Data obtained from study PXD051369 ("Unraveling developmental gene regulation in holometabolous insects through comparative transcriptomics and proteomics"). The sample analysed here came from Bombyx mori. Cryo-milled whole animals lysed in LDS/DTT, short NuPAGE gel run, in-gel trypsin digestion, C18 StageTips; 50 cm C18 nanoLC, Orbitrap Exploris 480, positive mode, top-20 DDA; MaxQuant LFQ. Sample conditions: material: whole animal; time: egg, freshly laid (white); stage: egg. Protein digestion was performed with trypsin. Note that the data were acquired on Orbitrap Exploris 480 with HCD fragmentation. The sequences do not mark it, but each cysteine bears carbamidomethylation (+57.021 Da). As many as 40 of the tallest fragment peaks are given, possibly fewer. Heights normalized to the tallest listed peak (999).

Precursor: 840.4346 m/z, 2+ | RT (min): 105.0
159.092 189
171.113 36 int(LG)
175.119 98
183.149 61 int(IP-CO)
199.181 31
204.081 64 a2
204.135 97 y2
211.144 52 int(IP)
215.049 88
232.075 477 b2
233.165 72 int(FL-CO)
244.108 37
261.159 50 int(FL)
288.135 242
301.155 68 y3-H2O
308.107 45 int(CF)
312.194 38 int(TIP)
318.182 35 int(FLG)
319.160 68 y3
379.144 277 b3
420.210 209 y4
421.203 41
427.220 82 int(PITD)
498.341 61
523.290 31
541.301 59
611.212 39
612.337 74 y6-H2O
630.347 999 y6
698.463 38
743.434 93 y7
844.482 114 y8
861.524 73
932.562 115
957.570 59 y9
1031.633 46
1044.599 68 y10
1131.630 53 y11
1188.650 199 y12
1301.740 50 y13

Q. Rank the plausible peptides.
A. ACFLGSSLTIPITDGK
Certainty: 99%

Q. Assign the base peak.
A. It is y6 at m/z 630.347: the last 6 residues (PITDGK), charge 1+.